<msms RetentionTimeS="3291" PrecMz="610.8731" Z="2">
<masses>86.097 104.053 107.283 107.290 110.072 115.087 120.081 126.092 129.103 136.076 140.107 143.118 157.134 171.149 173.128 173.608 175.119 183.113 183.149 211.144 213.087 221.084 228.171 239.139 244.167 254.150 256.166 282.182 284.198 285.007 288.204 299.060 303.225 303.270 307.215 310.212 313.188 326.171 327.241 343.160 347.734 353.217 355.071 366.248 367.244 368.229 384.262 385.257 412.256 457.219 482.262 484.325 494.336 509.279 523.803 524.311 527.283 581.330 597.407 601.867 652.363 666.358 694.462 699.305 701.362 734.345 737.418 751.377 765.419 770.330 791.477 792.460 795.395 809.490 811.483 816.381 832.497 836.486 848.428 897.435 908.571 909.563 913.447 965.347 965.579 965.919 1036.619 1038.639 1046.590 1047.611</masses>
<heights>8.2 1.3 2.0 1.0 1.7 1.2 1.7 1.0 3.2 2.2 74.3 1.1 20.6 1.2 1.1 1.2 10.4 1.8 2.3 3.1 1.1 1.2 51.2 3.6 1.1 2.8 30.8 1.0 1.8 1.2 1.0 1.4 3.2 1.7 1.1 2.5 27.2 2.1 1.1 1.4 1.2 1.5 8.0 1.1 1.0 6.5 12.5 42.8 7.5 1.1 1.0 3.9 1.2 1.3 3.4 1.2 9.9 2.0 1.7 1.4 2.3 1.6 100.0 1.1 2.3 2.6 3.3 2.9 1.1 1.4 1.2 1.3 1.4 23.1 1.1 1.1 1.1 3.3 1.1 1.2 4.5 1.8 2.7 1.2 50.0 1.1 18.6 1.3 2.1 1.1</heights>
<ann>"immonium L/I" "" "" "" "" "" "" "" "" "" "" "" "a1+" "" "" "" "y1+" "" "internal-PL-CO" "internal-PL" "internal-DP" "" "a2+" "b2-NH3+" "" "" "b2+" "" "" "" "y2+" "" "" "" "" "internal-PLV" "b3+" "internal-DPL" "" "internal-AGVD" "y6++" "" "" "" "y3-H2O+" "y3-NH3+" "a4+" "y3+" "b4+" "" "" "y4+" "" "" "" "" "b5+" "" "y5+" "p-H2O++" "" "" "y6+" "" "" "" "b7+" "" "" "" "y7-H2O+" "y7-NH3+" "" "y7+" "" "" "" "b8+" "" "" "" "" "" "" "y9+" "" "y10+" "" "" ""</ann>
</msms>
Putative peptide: K(+56.03)AGVDPLVPLR
Estimated confidence: 90%
Modifications: propionylation on K1
Elemental formula: C56H97N15O15
Theoretical neutral mass: 1219.7289 Da
Intensity explained: 72%
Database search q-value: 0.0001
Species: Homo sapiens

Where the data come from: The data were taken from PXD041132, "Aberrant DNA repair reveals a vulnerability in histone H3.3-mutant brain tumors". The sample originates from Homo sapiens. Sample conditions: strain: U2OS; material: cells (histone gel bands from total extract). The protein sample was treated with trypsin for digestion. The instrument was Q Exactive HF, and the fragmentation method was HCD.